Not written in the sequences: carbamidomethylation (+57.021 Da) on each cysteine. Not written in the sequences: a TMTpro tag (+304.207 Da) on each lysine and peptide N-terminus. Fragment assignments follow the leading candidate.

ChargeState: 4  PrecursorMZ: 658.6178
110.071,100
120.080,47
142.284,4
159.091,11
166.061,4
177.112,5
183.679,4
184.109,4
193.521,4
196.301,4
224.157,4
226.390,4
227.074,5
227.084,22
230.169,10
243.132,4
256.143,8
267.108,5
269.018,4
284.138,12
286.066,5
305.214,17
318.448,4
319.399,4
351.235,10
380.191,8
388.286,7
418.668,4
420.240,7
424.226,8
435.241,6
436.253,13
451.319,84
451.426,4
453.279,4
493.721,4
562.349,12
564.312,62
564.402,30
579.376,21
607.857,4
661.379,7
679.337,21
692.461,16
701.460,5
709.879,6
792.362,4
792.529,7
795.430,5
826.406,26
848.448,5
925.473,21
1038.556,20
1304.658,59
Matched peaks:
110.07	immonium H
451.32	y1
1304.66	b8
120.08	immonium F
564.40	y2
826.41	b4
679.34	b3
925.47	b5
1038.56	b6
305.21	cleaved tag
351.24	y3(2+)
380.19	LHE internal
420.24	b1
267.11	HE internal
701.46	y3
243.13	EL internal
607.86	y8(2+)
Hits:
1. DMQFVLHELLDVEGHLK (99%)
Calculated monoisotopic mass: 2630.4387 Da | Mass error: +1.3 ppm | Share of listed intensity explained: 60% | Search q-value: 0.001 | Residues whose order the peaks leave open: M2-Q3, H7-E8, L10-G14

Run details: Digestion enzyme: trypsin. These spectra were measured on Orbitrap Exploris 480. Multiply charged fragments may be listed at their singly charged m/z, since the data were charge-deconvoluted.